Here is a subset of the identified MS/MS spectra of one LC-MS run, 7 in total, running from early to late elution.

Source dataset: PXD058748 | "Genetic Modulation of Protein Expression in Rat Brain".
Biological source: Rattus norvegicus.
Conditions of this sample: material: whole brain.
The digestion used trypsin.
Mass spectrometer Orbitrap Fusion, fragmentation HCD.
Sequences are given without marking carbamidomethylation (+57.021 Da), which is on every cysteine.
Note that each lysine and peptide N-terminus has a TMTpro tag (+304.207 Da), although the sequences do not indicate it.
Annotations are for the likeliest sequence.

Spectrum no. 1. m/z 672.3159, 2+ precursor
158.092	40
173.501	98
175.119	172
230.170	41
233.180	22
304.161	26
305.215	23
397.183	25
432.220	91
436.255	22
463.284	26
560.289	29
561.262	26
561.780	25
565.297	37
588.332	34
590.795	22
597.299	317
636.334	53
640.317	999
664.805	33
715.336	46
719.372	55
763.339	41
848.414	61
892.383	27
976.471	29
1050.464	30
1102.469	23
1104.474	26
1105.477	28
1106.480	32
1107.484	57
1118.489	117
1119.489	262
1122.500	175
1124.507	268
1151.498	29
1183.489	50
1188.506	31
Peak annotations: y1-NH3 158.092 | y1 175.119 | y2 304.161 | intact tag 305.215 | y3 432.220 | b1 436.255 | y4 561.262 | b2 565.297 | b3 636.334 | p-CH4SO 2+ 640.317 | y6-CH4SO 715.336 | b4-CH4SO 719.372 | b5-CH4SO 848.414 | b6-CH4SO 976.471 | b7-H2O 1151.498
Match: MEAM[Oxidation]EQER - 85%
Intensity explained: 48%
Protein match: Rabphilin-3A (Rph3a, F1LPB9)
Location: 64-71
Order not shown by the fragments: none

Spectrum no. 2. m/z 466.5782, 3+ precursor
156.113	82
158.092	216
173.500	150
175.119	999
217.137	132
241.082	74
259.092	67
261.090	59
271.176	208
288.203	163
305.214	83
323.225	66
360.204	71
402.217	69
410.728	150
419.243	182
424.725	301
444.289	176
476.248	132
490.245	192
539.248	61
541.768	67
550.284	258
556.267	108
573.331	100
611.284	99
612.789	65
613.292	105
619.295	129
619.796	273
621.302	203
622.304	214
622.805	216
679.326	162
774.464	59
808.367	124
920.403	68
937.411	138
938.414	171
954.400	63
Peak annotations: y1-NH3 158.092 | y1 175.119 | int EE-H2O 241.082 | int EE 259.092 | int EM 261.090 | y2-NH3 271.176 | y2 288.203 | intact tag 305.214 | b3 2+ 360.204 | y3-NH3 402.217 | y3 419.243 | b4 2+ 424.725 | b5 2+ 490.245 | y4 550.284 | b2-NH3 573.331 | y5 679.326 | y6 808.367 | y7 937.411
Match: REEEMMIR - 99%
Intensity explained: 55%
Order not shown by the fragments: none

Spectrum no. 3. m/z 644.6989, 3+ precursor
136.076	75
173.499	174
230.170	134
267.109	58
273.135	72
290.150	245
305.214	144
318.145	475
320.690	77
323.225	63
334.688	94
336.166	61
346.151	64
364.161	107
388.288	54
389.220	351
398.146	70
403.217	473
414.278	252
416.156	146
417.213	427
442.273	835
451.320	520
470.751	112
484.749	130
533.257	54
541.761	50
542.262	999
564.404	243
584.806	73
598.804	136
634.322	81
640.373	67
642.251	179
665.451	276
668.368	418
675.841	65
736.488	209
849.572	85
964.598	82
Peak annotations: imm(Y) 136.076 | int EH 267.109 | intact tag 305.214 | b3 2+ 334.688 | int PEH-H2O 346.151 | int PEH 364.161 | b4 2+ 403.217 | a1 414.278 | int HYD 416.156 | b1 442.273 | y1 451.320 | b5 2+ 484.749 | b6-H2O 2+ 533.257 | b6 2+ 542.262 | y2 564.404 | b7 2+ 598.804 | b8 2+ 634.322 | a3 640.373 | int PEHYD 642.251 | y3 665.451 | b3 668.368 | b9-H2O 2+ 675.841 | y4 736.488 | y5 849.572 | y6 964.598
Match: HPEHYDLATLK - 99%
Intensity explained: 70%
Protein match: General transcription factor II-I (Gtf2i, Q5U2Y1)
Location: 161-171
Order not shown by the fragments: P2-E3

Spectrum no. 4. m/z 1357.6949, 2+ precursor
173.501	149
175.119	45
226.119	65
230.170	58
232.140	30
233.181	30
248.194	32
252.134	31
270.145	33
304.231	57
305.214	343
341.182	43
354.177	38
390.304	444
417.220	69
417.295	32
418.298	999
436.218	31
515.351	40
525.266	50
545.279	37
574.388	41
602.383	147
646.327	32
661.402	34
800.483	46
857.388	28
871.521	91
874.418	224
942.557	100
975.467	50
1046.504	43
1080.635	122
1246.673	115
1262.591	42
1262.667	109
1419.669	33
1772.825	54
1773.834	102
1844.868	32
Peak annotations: y1 175.119 | int PQ 226.119 | y2 232.140 | int PTA-H2O 252.134 | int PTA 270.145 | intact tag 305.214 | int PTAA 341.182 | int PQQ 354.177 | a1 390.304 | y4 417.220 | b1 418.298 | b2 515.351 | int PSPTAA 525.266 | y5 545.279 | a3 574.388 | b3 602.383 | y6 646.327 | b5 800.483 | y8-NH3 857.388 | b6 871.521 | y8 874.418 | b7 942.557 | y9 975.467 | y10 1046.504 | y14 1419.669 | y17 1772.825 | y17 iso1 1773.834
Match: LPSPTAAPQQSASQATPMTQGQGR - 99%
Intensity explained: 79%
Protein match: Synapsin-1 (Syn1, P09951)
Location: 506-529
Order not shown by the fragments: P4-T5, P8-Q10, S11-Q14, P17-M18, G21-Q22

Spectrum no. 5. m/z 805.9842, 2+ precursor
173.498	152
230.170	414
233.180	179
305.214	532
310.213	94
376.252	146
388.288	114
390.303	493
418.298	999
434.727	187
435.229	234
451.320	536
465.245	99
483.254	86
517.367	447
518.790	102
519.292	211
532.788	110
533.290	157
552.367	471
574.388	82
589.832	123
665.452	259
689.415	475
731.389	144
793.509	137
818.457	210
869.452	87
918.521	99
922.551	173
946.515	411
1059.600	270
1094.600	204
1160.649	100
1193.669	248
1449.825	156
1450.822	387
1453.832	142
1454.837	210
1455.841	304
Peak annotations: intact tag 305.214 | a1 390.303 | b1 418.298 | y1 451.320 | b2 517.367 | y6 2+ 519.292 | y2 552.367 | b3 574.388 | y3 665.452 | b4 689.415 | y4 793.509 | b5 818.457 | a6 918.521 | y5 922.551 | b6 946.515 | b7 1059.600 | y7 1094.600 | b8 1160.649 | y8 1193.669
Match: IVGDEQLTK - 99%
Intensity explained: 64%
Protein match: Ataxin-10 (Atxn10, Q9ER24)
Location: 254-262
Order not shown by the fragments: none

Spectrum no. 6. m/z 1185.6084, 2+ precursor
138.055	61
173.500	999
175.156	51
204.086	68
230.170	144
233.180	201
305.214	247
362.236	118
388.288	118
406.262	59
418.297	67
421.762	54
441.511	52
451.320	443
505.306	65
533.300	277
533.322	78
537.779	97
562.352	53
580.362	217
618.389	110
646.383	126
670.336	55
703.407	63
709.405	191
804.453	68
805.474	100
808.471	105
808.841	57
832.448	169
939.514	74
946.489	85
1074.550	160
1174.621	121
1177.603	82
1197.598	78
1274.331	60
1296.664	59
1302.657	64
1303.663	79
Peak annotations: intact tag 305.214 | b1 362.236 | y1 451.320 | a3 505.306 | b3 533.300 | y2-H2O 562.352 | y2 580.362 | a4 618.389 | b4 646.383 | b5 703.407 | y3 709.405 | a6 804.453 | y4 808.471 | b6 832.448 | y5 939.514 | b7 946.489 | b8 1074.550 | y7 1197.598 | y8 1296.664 | b10 1302.657 | b10 iso1 1303.663
Match: GGNLGENQVEEMVEEK - 99%
Intensity explained: 53%
Protein match: Caldesmon 1 (Cald1, A0A8I6GCL3)
Location: 199-214
Order not shown by the fragments: G2-N3

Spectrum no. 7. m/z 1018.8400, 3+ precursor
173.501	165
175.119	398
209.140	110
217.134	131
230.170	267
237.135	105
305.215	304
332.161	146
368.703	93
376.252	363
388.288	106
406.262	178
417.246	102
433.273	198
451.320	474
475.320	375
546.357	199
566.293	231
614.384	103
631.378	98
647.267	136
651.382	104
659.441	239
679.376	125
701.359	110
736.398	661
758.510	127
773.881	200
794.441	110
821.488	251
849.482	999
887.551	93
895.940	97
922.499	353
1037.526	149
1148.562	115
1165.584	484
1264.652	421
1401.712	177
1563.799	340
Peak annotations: y1 175.119 | int HV-CO 209.140 | int HV 237.135 | intact tag 305.215 | int PFS 332.161 | b1 406.262 | y3 417.246 | b2 566.293 | y5 631.378 | int PFSAED 647.267 | a3 651.382 | b3 679.376 | y11 2+ 701.359 | b4 736.398 | y6 794.441 | a5 821.488 | b5 849.482 | b14 2+ 895.940 | y7 922.499 | y8 1037.526 | y9-NH3 1148.562 | y9 1165.584 | y10 1264.652 | y11 1401.712
Match: TCIGLPFSAEDSAHVQDQYTLLER - 99%
Intensity explained: 63%
Order not shown by the fragments: P6-A13, T20-L21, L22-E23